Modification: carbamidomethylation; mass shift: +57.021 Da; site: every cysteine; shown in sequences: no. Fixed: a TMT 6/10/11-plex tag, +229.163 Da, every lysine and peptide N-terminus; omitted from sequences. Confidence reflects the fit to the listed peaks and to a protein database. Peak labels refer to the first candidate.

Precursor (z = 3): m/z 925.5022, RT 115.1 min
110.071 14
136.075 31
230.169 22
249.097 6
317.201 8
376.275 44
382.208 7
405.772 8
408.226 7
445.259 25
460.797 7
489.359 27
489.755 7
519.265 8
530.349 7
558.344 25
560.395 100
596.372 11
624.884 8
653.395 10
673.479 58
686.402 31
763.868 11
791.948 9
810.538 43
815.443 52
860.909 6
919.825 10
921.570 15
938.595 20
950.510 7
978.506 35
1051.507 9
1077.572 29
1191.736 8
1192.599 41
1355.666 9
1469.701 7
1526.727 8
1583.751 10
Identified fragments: 110.071 Imm-H, 136.075 Imm-Y, 230.169 tag ion, 317.201 b1, 376.275 y1, 382.208 internal PGVQ, 405.772 y5^2, 445.259 b2, 489.359 y2, 519.265 internal PGVQH, 530.349 a3, 558.344 b3, 560.395 y3, 596.372 y9^2, 624.884 y10^2, 653.395 y11^2, 673.479 y4, 686.402 b4, 791.948 y13^2, 810.538 y5, 815.443 b5, 919.825 precursor-17^3, 921.570 y6-17, 938.595 y6, 950.510 a6, 978.506 b6, 1051.507 b17^2, 1077.572 b7, 1191.736 y9, 1192.599 b8, 1355.666 b9, 1469.701 b10, 1526.727 b11, 1583.751 b12
Sequence: SQIQEYVDYNGGPGVQHIALK - 0.99
Formula: C119[13C]8H198N30[15N]2O37 | Calculated monoisotopic mass: 2773.4805 Da | Share of listed intensity explained: 94% | Cleavages seen: 18 of 20 | Taxon: Felis catus | Precursor neutral mass: 2773.485 Da | Residues the ladder does not order: P13-V15

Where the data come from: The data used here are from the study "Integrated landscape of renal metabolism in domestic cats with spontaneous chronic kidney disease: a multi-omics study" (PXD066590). Source organism: Felis catus. The sample: material: kidney cortex. Cleaved with trypsin. The data come from Orbitrap Fusion Lumos.